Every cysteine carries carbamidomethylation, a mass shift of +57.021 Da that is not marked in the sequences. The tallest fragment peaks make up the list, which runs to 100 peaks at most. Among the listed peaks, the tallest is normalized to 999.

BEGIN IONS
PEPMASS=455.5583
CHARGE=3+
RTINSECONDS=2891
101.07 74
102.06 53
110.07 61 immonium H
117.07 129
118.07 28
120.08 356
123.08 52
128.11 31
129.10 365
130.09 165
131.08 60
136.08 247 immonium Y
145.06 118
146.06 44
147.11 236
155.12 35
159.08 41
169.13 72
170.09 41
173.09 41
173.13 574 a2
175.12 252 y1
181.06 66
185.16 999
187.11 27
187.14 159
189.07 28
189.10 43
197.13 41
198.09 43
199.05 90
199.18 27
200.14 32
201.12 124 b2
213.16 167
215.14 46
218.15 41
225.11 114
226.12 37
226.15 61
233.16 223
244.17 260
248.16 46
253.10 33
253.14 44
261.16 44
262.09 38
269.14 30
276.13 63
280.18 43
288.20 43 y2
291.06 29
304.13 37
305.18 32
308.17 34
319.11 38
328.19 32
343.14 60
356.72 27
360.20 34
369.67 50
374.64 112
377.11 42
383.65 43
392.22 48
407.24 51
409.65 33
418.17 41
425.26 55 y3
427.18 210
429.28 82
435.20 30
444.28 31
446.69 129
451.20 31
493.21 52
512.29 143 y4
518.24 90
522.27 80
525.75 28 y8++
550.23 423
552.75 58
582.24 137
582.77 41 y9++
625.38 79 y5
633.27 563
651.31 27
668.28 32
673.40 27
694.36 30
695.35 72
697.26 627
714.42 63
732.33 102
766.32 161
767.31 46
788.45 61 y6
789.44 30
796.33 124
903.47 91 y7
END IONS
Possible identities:
* TVNM[+15.9949]DYLSHIR 99%
Molecular formula: C58H93N17O19S
Precursor error: -1.7 ppm
Intensity explained: 17%
Species: Mus musculus
Observed mass: 1363.653 Da

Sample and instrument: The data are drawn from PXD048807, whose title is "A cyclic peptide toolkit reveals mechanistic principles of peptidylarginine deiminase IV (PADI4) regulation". Taxon: Mus musculus. Sample details: strain: E14 mouse embryonic stem cells; material: cell lysate; genotype: stable expression of human PADI4; extract: cyclic peptide pull-down. The peptides come from proteins digested with trypsin. MS/MS on Q Exactive, fragmentation by HCD.